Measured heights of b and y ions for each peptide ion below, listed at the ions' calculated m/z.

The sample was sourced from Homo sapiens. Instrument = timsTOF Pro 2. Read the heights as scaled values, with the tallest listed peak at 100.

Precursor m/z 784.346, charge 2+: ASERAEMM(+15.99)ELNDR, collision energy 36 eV
444.220 34 b_4
517.273 61 y_4
644.300 35 b_6
646.315 66 y_5
775.340 100 b_7
922.376 37 b_8
924.391 38 y_7
1051.418 50 b_9
1053.434 9 y_8
1164.502 9 b_10
1393.572 33 b_12

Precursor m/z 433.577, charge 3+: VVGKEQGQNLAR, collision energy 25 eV
246.156 10 y_2
256.166 9 b_3
359.240 12 y_3
458.236 6 y_8^2+
473.283 12 y_4
522.283 21 y_9^2+
527.288 7 b_10^2+
550.794 100 y_10^2+
600.328 42 y_11^2+
601.342 10 y_5
641.362 15 b_6
658.363 16 y_6
698.383 10 b_7
786.422 20 y_7
915.464 24 y_8
940.485 3 b_9

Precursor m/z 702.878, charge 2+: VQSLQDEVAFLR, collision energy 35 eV
228.134 22 b_2
288.203 8 y_2
315.166 18 b_3
428.250 10 b_4
435.271 14 y_3
506.309 26 y_4
556.309 10 b_5
605.377 19 y_5
671.336 4 b_6
734.420 20 y_6
800.378 4 b_7
849.446 44 y_7
899.447 4 b_8
970.484 2 b_9
977.505 59 y_8
1090.589 24 y_9
1117.552 3 b_10
1177.621 100 y_10
1230.636 1 b_11
1305.680 4 y_11

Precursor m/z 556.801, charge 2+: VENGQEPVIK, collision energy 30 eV
229.118 31 b_2
260.197 13 y_2
343.161 23 b_3
359.265 14 y_3
400.183 22 b_4
456.318 45 y_4
528.241 11 b_5
585.361 41 y_5
657.284 26 b_6
713.419 38 y_6
770.441 56 y_7
853.405 19 b_8
884.484 100 y_8
966.489 20 b_9
1013.526 80 y_9